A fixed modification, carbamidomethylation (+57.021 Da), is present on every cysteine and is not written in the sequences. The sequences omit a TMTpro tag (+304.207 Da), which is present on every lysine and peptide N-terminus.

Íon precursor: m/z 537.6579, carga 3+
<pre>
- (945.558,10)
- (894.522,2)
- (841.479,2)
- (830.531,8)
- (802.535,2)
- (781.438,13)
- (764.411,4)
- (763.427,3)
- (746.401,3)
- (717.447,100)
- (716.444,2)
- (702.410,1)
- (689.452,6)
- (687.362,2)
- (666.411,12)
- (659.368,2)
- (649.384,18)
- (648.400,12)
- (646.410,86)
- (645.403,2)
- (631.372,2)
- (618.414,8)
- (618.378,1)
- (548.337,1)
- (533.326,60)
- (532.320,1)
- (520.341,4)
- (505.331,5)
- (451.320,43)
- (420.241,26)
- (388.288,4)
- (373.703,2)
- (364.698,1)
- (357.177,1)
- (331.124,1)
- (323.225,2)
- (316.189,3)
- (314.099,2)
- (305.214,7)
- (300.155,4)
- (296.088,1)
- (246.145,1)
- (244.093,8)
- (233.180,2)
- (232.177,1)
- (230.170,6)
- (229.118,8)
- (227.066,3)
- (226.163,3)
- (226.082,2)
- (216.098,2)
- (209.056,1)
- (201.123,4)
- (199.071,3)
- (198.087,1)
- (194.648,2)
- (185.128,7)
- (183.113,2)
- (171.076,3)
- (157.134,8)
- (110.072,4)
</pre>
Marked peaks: y1+ = 451.320; y1++ = 226.163; y3+ = 666.411; y4+ = 781.438; y5+ = 894.522; b1+ = 420.241; b2+ = 533.326; b3+ = 646.410; b4+ = 717.447; b5+ = 830.531; b6+ = 945.558; y2-H2O+ = 520.341; y3-H2O+ = 648.400; y3-NH3+ = 649.384; y4-H2O+ = 763.427; y4-NH3+ = 764.411; a2+ = 505.331; a3+ = 618.414; a4+ = 689.452; a5+ = 802.535; LA-CO internal = 157.134; LA internal = 185.128; QS-H2O internal = 198.087; LD-CO internal = 201.123; QS internal = 216.098; LD internal = 229.118; DQ internal = 244.093; ALD internal = 300.155; DQS internal = 331.124; LDQ internal = 357.177; whole tag = 305.214
Likeliest peptide: DLLALDQSK
P(correct): 99%
PTMs: only the fixed ones
Explained intensity: 88%
Backbone bonds with an ion: 7 of 8
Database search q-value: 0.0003
Source protein: Pyruvate dehydrogenase phosphatase regulatory subunit, mitochondrial (PDPR, A0A9F2R8W8)
Position in protein: 491-499
Neutral mass: 1609.952 Da
Order not fixed by the main ion series: Q7-S8

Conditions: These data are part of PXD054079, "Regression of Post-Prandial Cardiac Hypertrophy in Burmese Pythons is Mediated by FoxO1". Taxonomy: Python bivittatus. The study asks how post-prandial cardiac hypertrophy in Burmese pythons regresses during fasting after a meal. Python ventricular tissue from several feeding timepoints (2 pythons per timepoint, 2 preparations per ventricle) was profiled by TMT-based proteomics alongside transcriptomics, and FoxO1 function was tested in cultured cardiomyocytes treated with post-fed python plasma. Experimental condition: material: heart ventricle tissue; mixed: pooled feeding timepoints (TMT multiplex). Digest: trypsin. What were the spectra measured on? Q Exactive HF-X. Fragments with a clear isotope pattern were recalculated as singly charged ions.